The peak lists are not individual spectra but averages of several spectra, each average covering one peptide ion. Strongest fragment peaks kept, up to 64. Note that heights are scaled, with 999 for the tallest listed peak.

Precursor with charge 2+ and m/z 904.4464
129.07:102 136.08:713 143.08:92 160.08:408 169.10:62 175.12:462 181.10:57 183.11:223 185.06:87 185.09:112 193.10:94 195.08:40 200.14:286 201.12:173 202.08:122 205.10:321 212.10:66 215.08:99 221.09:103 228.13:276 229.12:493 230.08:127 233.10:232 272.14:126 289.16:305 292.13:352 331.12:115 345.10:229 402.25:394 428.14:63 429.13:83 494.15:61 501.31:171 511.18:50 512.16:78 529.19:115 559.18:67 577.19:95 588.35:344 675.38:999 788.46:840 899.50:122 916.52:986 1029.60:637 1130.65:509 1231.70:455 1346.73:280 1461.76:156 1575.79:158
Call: MTNN[Deamidated]DTTLQLSSVLNR (highly likely); or MTN[Deamidated]NDTTLQLSSVLNR (less likely)
Localization is not certain.
Mods: deamidation on N4 | Molecular formula: C73H126N22O29S | Calculated monoisotopic mass: 1806.8782 Da | Share of listed intensity explained: 74% | Bond coverage: 14 of 15 | From protein: Nitrogen regulatory protein (ptsN, P69829) | Position in protein: 1-16 | Organism: Escherichia coli | Order taken from the database: M1-T2
Marked peaks, assuming the first:
175.12	y(1)+
183.11	internal LS-H2O
200.14	internal LN-CO
201.12	internal LS
202.08	internal NN[Deamidated]-CO
205.10	a(2)+
215.08	b(2)-H2O+
228.13	internal LN
230.08	internal NN[Deamidated]
233.10	b(2)+
272.14	y(2)-NH3+
289.16	y(2)+
331.12	internal TNN[Deamidated]
345.10	internal NN[Deamidated]D
402.25	y(3)+
501.31	y(4)+
559.18	b(5)-H2O+
577.19	b(5)+
588.35	y(5)+
675.38	y(6)+
788.46	y(7)+
899.50	y(8)-NH3+
916.52	y(8)+
1029.60	y(9)+
1130.65	y(10)+
1231.70	y(11)+
1346.73	y(12)+
1461.76	y(13)+
1575.79	y(14)+

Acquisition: Sampled organism(s): Escherichia coli. The peptide ions were fragmented by HCD.